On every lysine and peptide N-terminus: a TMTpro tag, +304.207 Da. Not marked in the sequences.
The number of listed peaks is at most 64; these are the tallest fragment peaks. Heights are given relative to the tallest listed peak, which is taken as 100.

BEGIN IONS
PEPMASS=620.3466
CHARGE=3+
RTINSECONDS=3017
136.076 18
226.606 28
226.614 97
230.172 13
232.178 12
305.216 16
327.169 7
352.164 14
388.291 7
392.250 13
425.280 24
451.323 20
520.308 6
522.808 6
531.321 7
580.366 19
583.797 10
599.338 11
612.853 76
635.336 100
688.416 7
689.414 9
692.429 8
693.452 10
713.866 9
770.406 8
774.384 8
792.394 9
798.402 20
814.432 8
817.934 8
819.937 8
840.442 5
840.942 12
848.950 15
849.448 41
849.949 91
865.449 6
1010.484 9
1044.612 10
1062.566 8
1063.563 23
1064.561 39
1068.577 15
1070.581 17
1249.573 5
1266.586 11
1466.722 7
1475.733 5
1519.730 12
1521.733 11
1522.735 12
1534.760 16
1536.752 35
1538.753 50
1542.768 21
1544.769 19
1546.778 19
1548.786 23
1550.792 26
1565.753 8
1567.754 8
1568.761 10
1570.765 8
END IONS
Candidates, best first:
#1 SQDYPDRLEK (0.99)
PTMs: only the fixed ones | Molecular formula: C69[13C]14H133N17[15N]4O26 | Error: +5.3 ppm | Share of listed intensity explained: 31% | Bonds covered: 8 of 9 | Protein: Regulating synaptic membrane exocytosis protein 1 (Rims1, Q99NE5) | Location: 346-355 | Protein's organism: Mus musculus | Neutral mass: 1858.018 Da | Order not shown by the fragments: P5-D6
Ion assignments: imm. Y (136.076); whole tag (305.216); b1 (392.250); y4 2+ (425.280); y1 (451.323); b2 (520.308); y6-NH3 2+ (522.808); y6 2+ (531.321); y2 (580.366); b7 2+ (583.797); y7 2+ (612.853); b3 (635.336); y3 (693.452); a4 (770.406); b4 (798.402); b6 (1010.484); y6-NH3 (1044.612)

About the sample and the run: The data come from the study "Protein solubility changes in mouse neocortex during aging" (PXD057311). Source organism: Mus musculus. The sample: run type: fraction series; material: neocortex; fraction: basic pH fraction 54. The digestion used trypsin. Spectra were acquired by HCD fragmentation; the instrument was Orbitrap Exploris 480.